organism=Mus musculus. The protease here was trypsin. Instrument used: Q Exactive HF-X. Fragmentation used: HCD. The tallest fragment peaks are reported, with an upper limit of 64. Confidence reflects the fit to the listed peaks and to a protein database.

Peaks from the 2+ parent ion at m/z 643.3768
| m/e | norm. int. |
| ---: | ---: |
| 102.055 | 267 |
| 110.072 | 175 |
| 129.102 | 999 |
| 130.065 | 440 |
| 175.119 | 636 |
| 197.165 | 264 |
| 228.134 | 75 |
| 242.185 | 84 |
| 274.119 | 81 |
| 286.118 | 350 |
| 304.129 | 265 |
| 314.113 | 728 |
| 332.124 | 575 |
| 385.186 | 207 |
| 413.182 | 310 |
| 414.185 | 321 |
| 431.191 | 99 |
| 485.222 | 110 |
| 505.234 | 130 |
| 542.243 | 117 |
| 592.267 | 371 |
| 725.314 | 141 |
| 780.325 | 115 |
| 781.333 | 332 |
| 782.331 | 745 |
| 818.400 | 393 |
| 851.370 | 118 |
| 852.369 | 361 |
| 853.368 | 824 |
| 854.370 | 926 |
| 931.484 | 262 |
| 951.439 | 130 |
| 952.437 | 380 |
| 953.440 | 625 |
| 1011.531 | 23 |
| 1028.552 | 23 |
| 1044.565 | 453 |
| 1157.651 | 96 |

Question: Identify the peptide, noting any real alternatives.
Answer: KILIGNEELTR - 0.99

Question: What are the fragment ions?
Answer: y1 at 175.119; y7 at 818.400; y8 at 931.484; y9 at 1044.565; y10 at 1157.651; b2 at 242.185; Imm-E at 102.055

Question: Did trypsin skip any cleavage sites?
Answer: Yes, 1; the enzyme did not cut after K1.